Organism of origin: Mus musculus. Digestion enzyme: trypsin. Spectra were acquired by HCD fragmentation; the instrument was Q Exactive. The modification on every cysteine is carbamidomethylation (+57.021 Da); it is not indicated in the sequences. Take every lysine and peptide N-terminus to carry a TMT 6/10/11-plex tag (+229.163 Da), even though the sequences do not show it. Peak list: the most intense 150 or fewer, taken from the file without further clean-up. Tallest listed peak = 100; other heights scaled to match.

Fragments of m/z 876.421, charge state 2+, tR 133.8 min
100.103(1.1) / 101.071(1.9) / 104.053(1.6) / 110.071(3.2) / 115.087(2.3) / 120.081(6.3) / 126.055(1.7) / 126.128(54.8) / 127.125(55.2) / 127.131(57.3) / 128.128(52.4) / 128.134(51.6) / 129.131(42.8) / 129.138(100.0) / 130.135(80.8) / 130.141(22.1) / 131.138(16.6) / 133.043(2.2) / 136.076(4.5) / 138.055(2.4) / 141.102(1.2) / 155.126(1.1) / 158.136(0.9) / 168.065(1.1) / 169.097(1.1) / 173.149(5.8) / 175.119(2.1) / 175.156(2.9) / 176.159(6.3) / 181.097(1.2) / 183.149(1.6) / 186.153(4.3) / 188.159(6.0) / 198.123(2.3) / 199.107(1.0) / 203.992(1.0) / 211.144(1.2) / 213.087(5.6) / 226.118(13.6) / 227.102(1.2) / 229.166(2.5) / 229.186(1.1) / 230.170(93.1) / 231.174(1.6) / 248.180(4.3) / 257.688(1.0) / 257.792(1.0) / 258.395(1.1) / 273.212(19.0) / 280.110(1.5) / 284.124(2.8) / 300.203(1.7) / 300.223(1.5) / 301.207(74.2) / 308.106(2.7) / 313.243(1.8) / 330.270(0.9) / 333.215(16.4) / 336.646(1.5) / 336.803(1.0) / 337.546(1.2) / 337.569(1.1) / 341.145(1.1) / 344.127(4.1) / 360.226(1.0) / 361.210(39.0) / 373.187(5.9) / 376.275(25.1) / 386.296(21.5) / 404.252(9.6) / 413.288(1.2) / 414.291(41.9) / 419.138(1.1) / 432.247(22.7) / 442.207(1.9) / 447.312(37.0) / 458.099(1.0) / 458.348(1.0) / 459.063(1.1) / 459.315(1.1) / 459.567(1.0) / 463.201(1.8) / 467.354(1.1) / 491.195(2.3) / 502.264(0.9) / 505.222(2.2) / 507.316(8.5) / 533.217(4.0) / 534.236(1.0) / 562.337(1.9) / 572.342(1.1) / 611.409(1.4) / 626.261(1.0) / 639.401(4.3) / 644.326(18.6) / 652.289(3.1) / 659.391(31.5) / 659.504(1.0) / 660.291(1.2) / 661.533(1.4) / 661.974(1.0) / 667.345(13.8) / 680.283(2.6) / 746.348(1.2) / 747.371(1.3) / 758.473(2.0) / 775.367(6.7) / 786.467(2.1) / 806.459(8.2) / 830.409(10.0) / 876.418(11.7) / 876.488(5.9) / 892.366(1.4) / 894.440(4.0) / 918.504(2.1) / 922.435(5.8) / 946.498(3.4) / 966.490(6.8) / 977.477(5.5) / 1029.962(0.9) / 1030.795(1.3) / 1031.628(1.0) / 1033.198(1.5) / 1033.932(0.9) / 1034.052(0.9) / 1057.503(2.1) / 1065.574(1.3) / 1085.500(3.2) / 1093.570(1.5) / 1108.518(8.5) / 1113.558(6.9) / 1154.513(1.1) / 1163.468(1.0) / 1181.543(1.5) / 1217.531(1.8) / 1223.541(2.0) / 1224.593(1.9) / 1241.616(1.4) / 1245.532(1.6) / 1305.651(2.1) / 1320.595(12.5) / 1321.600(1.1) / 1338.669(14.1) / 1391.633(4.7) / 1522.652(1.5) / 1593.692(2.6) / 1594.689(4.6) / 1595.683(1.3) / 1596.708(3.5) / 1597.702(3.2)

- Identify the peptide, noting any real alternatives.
  MAPDMFYCMK (confident)

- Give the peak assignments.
  104.053 (imm(M)), 120.081 (imm(F)), 126.128 (reporter ion), 127.125 (reporter ion), 127.131 (reporter ion), 128.128 (reporter ion), 128.134 (reporter ion), 129.131 (reporter ion), 129.138 (reporter ion), 130.135 (reporter ion), 130.141 (reporter ion), 131.138 (reporter ion), 133.043 (imm(C(cam))), 136.076 (imm(Y)), 230.170 (intact tag), 231.174 (intact tag iso1), 284.124 (int APD), 333.215 (a1), 344.127 (int PDM), 361.210 (b1), 376.275 (y1), 404.252 (a2), 432.247 (b2), 491.195 (int PDMF), 507.316 (y2), 644.326 (b4), 652.289 (y8-17^2+), 667.345 (y3), 747.371 (a5), 775.367 (b5), 830.409 (y4), 876.418 (precursor^2+), 894.440 (a6), 922.435 (b6), 977.477 (y5), 1057.503 (a7), 1085.500 (b7), 1108.518 (y6), 1217.531 (a8), 1223.541 (y7), 1245.532 (b8), 1320.595 (y8), 1321.600 (y8 iso1), 1391.633 (y9)
Probably mixed in: AIPQFCFPDAK [z=2] - 414.291 (b2), 447.312 (y2), 562.337 (y3), 639.401 (b4), 659.391 (y4), 786.467 (b5), 806.459 (y5), 946.498 (b6), 966.490 (y6), 1093.570 (b7), 1113.558 (y7), 1241.616 (y8), 1305.651 (b9), 1338.669 (y9)